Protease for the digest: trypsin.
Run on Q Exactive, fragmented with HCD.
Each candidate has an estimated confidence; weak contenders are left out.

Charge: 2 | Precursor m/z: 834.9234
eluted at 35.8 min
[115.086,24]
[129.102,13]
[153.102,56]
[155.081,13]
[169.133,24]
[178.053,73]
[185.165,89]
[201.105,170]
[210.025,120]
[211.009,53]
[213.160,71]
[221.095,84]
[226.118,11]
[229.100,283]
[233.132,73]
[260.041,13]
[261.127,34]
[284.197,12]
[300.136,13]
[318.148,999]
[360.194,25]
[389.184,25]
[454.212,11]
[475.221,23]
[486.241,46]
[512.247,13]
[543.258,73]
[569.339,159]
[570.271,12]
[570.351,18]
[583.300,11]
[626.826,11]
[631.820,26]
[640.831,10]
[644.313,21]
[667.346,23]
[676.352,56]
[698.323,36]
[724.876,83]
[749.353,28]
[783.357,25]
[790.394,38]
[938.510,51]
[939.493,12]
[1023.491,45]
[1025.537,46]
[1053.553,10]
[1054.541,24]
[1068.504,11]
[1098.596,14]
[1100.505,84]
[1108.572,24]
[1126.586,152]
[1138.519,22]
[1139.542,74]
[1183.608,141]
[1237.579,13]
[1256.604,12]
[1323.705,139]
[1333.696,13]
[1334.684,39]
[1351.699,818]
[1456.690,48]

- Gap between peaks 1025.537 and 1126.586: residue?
  The gap amounts to 101.049; the matching residue is threonine (T) at residue mass 101.048.

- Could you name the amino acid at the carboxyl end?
  A, alanine.

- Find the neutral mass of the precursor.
  1667.832 Da, which is the difference m/z − 1.00728 multiplied by 2.

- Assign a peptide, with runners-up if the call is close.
  IVAERPGTNSTGPAPMA (confidence 0.99)

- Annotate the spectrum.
  221.095 (y(2) +MA), 318.148 (y(3) +P), 389.184 (y(4) +A), 486.241 (y(5) +P), 543.258 (y(6) +G), 644.313 (y(7) +T), 1100.505 (y(12)), 1256.604 (y(13) +R), 1456.690 (y(15) +AE), 213.160 (b(2) +IV), 284.197 (b(3) +A), 569.339 (b(5) +ER), 938.510 (b(9)), 1025.537 (b(10) +S), 1126.586 (b(11) +T), 1183.608 (b(12) +G), 640.831 (b(13) 2+ +P), 1351.699 (b(14) +A), 676.352 (b(14) 2+), 724.876 (b(15) 2+ +P), 790.394 (b(16) 2+ +M), 300.136 (y(3)-H2O), 1108.572 (b(11)-H2O), 583.300 (b(12)-H2O 2+), 631.820 (b(13)-H2O 2+), 1333.696 (b(14)-H2O), 1334.684 (b(14)-NH3), 667.346 (b(14)-H2O 2+), 185.165 (a(2)), 1098.596 (a(11)), 1323.705 (a(14)), 155.081 (PG internal), 201.105 (PM-CO internal), 226.118 (GPA internal), 229.100 (PM internal)

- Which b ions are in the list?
  b2, b3, b5, b9, b10, b11, b12, b13, b14, b15 and b16.